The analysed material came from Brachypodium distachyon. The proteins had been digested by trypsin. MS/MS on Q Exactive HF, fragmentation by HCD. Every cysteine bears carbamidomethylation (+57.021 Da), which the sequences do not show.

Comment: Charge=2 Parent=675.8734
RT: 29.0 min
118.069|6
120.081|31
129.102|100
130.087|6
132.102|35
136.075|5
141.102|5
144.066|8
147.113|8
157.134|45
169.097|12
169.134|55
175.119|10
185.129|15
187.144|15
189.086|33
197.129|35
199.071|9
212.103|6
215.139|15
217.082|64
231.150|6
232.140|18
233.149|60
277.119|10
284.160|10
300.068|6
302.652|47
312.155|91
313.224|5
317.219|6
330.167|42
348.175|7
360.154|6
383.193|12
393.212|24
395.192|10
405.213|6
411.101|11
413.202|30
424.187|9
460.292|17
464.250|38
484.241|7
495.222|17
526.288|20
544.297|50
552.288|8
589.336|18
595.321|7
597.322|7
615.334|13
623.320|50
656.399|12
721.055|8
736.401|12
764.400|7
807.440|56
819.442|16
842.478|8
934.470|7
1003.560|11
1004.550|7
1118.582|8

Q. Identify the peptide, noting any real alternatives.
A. AIKFEFAPVDTI, 0.99

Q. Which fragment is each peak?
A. 120.081 = immonium F | 132.102 = y1 | 157.134 = a2 | 185.129 = b2 | 215.139 = y2-H2O | 233.149 = y2 | 312.155 = internal PVD | 313.224 = b3 | 330.167 = y3-H2O | 348.175 = y3 | 383.193 = internal APVD | 405.213 = internal KFE | 413.202 = internal PVDT | 424.187 = internal FEF | 460.292 = b4 | 495.222 = internal FEFA | 526.288 = y5-H2O | 544.297 = y5 | 589.336 = b5 | 597.322 = y6-H2O | 615.334 = y6 | 736.401 = b6 | 807.440 = b7 | 1003.560 = b9 | 1118.582 = b10